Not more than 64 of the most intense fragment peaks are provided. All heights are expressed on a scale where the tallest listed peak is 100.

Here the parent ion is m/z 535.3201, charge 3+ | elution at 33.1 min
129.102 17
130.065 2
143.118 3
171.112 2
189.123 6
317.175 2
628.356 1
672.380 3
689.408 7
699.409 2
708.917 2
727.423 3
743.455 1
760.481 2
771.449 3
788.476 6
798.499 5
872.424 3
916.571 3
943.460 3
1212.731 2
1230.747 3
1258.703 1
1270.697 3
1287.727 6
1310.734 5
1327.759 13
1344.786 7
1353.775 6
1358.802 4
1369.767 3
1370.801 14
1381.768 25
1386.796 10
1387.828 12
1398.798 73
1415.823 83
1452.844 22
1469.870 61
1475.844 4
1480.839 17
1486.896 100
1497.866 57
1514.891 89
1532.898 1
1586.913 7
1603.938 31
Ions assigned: 189.12 [y2 +VA], 1475.84 [y12], 129.10 [b2++ +KK], 689.41 [b5 +RFE], 788.48 [b6 +V], 916.57 [b7 +K], 1230.75 [b9 +KW], 1344.79 [b10 +N], 1415.82 [b11 +A], 1514.89 [b12 +V], 171.11 [y2-H2O], 672.38 [b5-NH3], 771.45 [b6-NH3], 1212.73 [b9-H2O], 1327.76 [b10-NH3], 1398.80 [b11-NH3], 699.41 [b11-H2O++], 1497.87 [b12-NH3], 760.48 [a6], 1387.83 [a11], 1486.90 [a12], 1603.94 [precursor]
Likeliest peptide: KKRFEVKKWNAVA
Confidence: 99%
Mods: none; Calculated monoisotopic mass: 1602.9358 Da; Error: +1.6 ppm; Intensity explained: 72%; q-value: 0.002; Protein match: E3 ubiquitin-protein ligase RBX1 (RBX1, P62877); Observed mass: 1602.938 Da; Residues the ladder does not order: R3-E5, K8-W9

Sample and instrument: Species listed for the study: Homo sapiens and Human immunodeficiency virus 1. Sample details: strain: CD4.221-C*12:02; material: B lymphoblastoid cells; treatment: HIV-1 NL4-3 infection; genotype: virus wild type; time: 3 days post infection; extract: HLA class I peptides (W6/32 immunoprecipitation); fraction: odd fraction pool. Protease digestion: not performed. Instrument of acquisition: Q Exactive HF.